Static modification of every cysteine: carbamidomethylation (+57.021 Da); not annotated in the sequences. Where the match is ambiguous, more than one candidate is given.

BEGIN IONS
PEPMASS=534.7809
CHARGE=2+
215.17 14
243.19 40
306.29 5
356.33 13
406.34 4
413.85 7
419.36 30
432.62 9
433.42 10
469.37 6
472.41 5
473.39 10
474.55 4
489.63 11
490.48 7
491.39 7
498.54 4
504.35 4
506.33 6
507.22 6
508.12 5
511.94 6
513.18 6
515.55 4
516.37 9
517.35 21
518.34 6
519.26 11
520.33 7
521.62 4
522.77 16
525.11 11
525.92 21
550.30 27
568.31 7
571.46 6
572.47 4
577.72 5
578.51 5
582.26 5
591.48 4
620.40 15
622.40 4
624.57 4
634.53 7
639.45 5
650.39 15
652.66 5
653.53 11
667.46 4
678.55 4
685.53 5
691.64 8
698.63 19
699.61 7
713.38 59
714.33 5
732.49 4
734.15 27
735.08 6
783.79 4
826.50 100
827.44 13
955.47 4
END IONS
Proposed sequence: IEIYMPFR
Reliability: high
Modified residues: none
Error: -0.1 ppm
Share of listed intensity explained: 49%
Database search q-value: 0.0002
Neutral mass: 1067.547 Da
Order not fixed by the main ion series: P6-R8
Peak annotations: {"y3": 419.36, "y4": 550.30, "y5": 713.38, "y6": 826.50, "y7": 955.47, "b2": 243.19, "b3": 356.33, "b4": 519.26, "b5": 650.39, "a2": 215.17, "a5": 622.40, "p-H2O^2": 525.92, "y5+i": 714.33, "y6+i": 827.44}

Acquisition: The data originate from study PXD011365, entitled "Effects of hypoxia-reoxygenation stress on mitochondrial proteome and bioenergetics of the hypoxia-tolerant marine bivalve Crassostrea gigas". The sample analysed here came from Magallana gigas. Experimental condition: material: gill mitochondria; extract: phosphoprotein-enriched mitochondrial proteins. Proteins were cut into peptides with trypsin. MS2 resolution: low (0.5 m/z tolerance).